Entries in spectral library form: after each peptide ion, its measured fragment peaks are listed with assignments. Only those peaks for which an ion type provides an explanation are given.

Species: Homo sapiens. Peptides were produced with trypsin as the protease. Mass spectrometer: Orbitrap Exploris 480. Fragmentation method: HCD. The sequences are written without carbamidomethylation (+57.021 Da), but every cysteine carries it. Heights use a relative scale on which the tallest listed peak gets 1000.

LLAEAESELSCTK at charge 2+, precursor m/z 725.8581
129.102 Th / 75 (y1-H2O)
130.086 Th / 37 (y1-NH3)
133.043 Th / 29 (imm C(cam))
147.113 Th / 67 (y1)
157.134 Th / 48 (int LA-CO)
173.092 Th / 111 (int AE-CO)
183.076 Th / 24 (int AE-H2O)
185.129 Th / 114 (int LA)
199.181 Th / 974 (a2)
201.087 Th / 245 (int AE)
201.123 Th / 30 (int LS)
217.082 Th / 30 (int ES)
227.176 Th / 659 (b2)
248.161 Th / 66 (y2)
272.124 Th / 138 (int AEA)
298.213 Th / 214 (b3)
314.171 Th / 97 (int LAE)
385.208 Th / 66 (int LAEA)
399.259 Th / 29 (a4)
401.166 Th / 23 (int AEAE)
408.191 Th / 134 (y3)
427.254 Th / 59 (b4)
477.212 Th / 20 (y8++)
495.223 Th / 330 (y4)
608.307 Th / 228 (y5)
719.337 Th / 26 (y6-H2O)
737.350 Th / 128 (y6)
806.371 Th / 27 (y7-H2O)
824.382 Th / 498 (y7)
935.411 Th / 67 (y8-H2O)
953.424 Th / 427 (y8)
1006.451 Th / 44 (y9-H2O)
1024.462 Th / 653 (y9)
1135.484 Th / 93 (y10-H2O)
1153.503 Th / 413 (y10)
1206.524 Th / 75 (y11-H2O)
1224.540 Th / 1000 (y11)
1337.628 Th / 103 (y12)
Reliability: almost certain